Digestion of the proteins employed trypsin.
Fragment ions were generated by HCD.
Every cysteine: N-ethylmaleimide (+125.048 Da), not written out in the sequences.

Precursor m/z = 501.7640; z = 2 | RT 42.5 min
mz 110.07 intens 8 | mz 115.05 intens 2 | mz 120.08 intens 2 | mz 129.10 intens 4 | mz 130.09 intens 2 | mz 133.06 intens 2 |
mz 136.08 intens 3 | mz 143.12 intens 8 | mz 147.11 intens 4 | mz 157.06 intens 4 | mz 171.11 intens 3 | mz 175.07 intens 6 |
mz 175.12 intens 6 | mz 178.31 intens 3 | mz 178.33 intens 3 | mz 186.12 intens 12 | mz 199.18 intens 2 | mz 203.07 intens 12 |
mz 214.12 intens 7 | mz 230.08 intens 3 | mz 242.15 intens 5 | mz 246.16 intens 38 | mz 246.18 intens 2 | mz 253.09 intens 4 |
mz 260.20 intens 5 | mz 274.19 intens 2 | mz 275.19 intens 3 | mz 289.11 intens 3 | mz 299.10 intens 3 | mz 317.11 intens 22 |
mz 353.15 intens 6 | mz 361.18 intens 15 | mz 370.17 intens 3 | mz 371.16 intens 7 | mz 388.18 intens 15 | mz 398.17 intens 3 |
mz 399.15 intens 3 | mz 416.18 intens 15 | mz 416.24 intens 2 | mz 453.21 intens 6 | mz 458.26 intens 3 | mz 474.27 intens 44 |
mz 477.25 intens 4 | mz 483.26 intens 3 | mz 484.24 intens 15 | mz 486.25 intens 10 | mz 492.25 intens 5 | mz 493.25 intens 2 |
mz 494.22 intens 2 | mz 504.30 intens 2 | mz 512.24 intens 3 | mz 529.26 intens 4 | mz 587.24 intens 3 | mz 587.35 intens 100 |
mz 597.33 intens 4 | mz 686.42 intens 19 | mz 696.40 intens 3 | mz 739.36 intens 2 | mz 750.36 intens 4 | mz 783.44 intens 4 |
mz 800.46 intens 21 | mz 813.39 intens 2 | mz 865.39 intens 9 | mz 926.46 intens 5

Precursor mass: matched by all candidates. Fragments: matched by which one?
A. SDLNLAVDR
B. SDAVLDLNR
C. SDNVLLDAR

C fits best. The b and y ion matches total 3 for A, 4 for B and 11 for C.

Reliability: 0.99
Matched peaks: a2 at 175.07; y1 at 175.12; NV-CO internal at 186.12; b2 at 203.07; NV internal at 214.12; DN internal at 230.08; y2 at 246.16; a3 at 289.11; b3-H2O at 299.10; b3 at 317.11; y3 at 361.18; a4 at 388.18; b4-H2O at 398.17; b4-NH3 at 399.15; b4 at 416.18; y4 at 474.27; precursor-NH3++ at 493.25; b5-NH3 at 512.24; b5 at 529.26; y5 at 587.35; y6 at 686.42; b7-H2O at 739.36; y7-NH3 at 783.44; y7 at 800.46